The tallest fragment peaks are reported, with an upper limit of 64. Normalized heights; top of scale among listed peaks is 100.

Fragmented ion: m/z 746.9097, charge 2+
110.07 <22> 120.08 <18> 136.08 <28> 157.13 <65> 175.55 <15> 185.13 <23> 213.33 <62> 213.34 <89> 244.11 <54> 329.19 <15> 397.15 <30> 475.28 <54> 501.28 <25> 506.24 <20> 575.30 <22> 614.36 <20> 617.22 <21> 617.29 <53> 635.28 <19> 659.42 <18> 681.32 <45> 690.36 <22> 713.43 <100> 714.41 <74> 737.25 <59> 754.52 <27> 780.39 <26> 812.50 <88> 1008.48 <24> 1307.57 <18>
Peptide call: LDDTVHVVIATPGR
Posterior probability: 99%
Could also be: none in contention
Mods: none
Elemental formula: C65H109N19O21
Error: +0.2 ppm
Share of listed intensity explained: 36%
Bond coverage: 7 of 13
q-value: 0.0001
Protein match: Probable ATP-dependent RNA helicase DDX6 (Ddx6, P54823)
Location: 212-225
Organism: Mus musculus
Measured neutral mass: 1491.805 Da
Identified fragments:
110.07 <22> [immonium H] 120.08 <18> [?] 136.08 <28> [?] 157.13 <65> [?] 175.55 <15> [?] 185.13 <23> [?] 213.33 <62> [?] 213.34 <89> [?] 244.11 <54> [?] 329.19 <15> [y3] 397.15 <30> [?] 475.28 <54> [y9++] 501.28 <25> [y5] 506.24 <20> [?] 575.30 <22> [?] 614.36 <20> [y6] 617.22 <21> [?] 617.29 <53> [?] 635.28 <19> [?] 659.42 <18> [?] 681.32 <45> [b6] 690.36 <22> [y13++] 713.43 <100> [y7] 714.41 <74> [?] 737.25 <59> [?] 754.52 <27> [?] 780.39 <26> [b7] 812.50 <88> [y8] 1008.48 <24> [?] 1307.57 <18> [?]

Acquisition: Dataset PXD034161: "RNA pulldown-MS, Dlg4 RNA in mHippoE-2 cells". The biological source of the sample is Mus musculus. Sample details: strain: mHippoE-2; material: hippocampal cell line lysate; extract: RNA pulldown, streptavidin-agarose, biotin elution. Enzyme: trypsin. MS/MS acquired on Q Exactive HF.